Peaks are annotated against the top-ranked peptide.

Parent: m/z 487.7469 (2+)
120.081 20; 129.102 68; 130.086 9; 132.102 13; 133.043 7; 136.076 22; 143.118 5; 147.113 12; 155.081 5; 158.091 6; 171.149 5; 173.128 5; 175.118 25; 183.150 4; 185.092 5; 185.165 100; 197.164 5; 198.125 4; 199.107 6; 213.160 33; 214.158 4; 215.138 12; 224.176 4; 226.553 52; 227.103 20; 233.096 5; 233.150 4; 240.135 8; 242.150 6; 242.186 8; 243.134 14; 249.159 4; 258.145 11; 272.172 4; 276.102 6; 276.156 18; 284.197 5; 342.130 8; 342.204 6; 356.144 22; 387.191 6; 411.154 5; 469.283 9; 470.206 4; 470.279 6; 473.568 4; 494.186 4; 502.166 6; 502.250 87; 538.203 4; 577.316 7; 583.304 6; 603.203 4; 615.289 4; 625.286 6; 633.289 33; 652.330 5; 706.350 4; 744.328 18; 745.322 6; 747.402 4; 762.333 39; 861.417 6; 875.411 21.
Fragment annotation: 129.10 (y1-H2O), 130.09 (y1-NH3), 147.11 (y1), 185.17 (a2), 199.11 (internal PE-CO), 213.16 (b2), 215.14 (internal LE-CO), 227.10 (internal PE), 243.13 (internal LE), 258.15 (y2-H2O), 276.16 (y2), 342.20 (b3), 356.14 (internal PEE), 387.19 (y3-H2O), 502.25 (y4), 633.29 (y5), 744.33 (y6-H2O), 762.33 (y6), 875.41 (y7)
Peptide call: VLEMPEEK (prob. 99%)
Precursor mass error: +0.2 ppm | Cleavages seen: 6 of 7 | Observed mass: 973.479 Da | Residues whose order the peaks leave open: P5-E6

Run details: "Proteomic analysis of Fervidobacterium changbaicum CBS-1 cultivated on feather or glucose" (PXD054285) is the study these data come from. organism=Fervidobacterium changbaicum. The sample: strain: CBS-1; genome: CP026721. The proteins had been digested by trypsin. Recorded on Orbitrap Exploris 480.